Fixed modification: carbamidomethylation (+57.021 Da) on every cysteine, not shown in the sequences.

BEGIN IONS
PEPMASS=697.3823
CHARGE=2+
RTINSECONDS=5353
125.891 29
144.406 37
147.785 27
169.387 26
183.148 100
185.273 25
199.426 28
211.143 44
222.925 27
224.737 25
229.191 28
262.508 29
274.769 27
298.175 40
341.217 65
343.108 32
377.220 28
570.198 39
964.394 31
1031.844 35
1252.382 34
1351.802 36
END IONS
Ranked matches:
* PLSIEDVEVAPPK, 35%
* something else, 65%
Labelled peaks:
- 341.217: y3
- 211.143: b2
- 298.175: b3
- 183.148: a2

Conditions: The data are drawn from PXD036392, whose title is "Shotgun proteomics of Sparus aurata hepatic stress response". The sample originates from Sparus aurata. Recorded for this sample: material: liver; trial: hypoxia; time: 48 h. The enzyme used for digestion was trypsin. Instrument of acquisition: Q Exactive.